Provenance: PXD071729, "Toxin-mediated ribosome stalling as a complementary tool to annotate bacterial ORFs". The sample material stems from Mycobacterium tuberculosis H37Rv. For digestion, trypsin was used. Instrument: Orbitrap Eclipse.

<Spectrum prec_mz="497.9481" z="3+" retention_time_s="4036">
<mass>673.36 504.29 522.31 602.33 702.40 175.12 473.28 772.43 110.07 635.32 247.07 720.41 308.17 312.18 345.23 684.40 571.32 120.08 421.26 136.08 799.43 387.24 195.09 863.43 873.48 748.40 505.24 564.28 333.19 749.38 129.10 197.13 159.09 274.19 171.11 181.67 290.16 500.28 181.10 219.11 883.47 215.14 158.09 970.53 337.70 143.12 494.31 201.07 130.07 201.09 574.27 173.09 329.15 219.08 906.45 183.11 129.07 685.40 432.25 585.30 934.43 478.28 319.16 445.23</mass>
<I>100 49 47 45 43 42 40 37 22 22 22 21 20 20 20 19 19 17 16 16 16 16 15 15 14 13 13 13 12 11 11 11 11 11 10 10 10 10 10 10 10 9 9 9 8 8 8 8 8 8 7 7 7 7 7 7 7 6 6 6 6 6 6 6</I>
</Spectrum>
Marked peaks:
| m/z | ion |
|---|---|
| 175.12 | y1 +R |
| 274.19 | y2 +V |
| 345.23 | y3 +A |
| 473.28 | y4 +Q |
| 602.33 | y5 +E |
| 673.36 | y6 +A |
| 772.43 | y7 +V |
| 873.48 | y8 +T |
| 970.53 | y9 +P |
| 195.09 | b2 +HG |
| 308.17 | b3 +L |
| 421.26 | b4 +L |
| 522.31 | b5 +T |
| 720.41 | b7 +PT |
| 158.09 | y1-NH3 |
| 585.30 | y5-NH3 |
| 290.16 | b3-H2O |
| 504.29 | b5-H2O |
| 702.40 | b7-H2O |
| 494.31 | a5 |
| 143.12 | GL-CO internal |
| 171.11 | GL internal |
| 173.09 | AE-CO internal |
| 197.13 | LT-H2O internal |
| 201.09 | AE internal |
| 215.14 | LT internal |
| 329.15 | AEQ internal |
| 110.07 | immonium H |
Putative peptide: HGLLTPTVAEQAVR
Match confidence: 99%
Molecular formula: C65H110N20O20; Precursor error: +1.3 ppm; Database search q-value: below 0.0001; Protein match: DUF402 domain-containing protein (Rv1632c, O06149); Residues: 101-114; Precursor neutral mass: 1490.822 Da; Order not fixed by the main ion series: H1-G2